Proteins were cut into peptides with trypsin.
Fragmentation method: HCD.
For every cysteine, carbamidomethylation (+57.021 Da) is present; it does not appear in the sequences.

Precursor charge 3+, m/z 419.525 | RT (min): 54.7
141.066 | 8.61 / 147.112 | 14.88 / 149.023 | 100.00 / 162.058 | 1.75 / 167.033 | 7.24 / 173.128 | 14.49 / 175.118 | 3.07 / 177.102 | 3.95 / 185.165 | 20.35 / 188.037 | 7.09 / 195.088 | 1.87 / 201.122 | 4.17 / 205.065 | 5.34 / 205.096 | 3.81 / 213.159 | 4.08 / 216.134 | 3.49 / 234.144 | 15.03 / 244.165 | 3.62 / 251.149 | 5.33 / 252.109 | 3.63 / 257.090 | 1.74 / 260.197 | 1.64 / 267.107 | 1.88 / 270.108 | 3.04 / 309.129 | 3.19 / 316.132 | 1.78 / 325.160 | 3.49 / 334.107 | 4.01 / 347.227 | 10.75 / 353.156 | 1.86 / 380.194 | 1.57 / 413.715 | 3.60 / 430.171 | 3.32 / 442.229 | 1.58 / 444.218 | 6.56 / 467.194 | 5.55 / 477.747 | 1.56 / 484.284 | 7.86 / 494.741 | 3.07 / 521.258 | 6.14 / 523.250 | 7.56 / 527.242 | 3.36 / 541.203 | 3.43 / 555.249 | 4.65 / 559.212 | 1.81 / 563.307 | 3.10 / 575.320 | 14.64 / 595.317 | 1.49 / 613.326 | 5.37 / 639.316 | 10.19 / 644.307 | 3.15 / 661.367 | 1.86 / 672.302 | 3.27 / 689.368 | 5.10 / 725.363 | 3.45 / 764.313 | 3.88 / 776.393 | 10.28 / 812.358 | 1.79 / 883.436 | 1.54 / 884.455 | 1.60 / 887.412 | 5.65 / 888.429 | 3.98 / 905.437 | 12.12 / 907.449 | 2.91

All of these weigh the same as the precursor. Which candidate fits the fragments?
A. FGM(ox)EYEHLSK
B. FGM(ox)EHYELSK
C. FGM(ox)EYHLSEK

Which one? A, FGM(ox)EYEHLSK. The b and y ion matches total 9 for A, 7 for B and 6 for C.

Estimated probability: 0.99
Fragment matches: 147.112 [y1] | 177.102 [a2] | 205.096 [b2] | 216.134 [y2-H2O] | 234.144 [y2] | 334.107 [internal-GM(ox)E] | 347.227 [y3] | 380.194 [internal-EHL] | 430.171 [internal-YEH] | 444.218 [y7-H2O++] | 484.284 [y4] | 523.250 [y9-CH4SO++] | 555.249 [y9++] | 559.212 [internal-EYEH] | 595.317 [y5-H2O] | 613.326 [y5] | 776.393 [y6] | 905.437 [y7]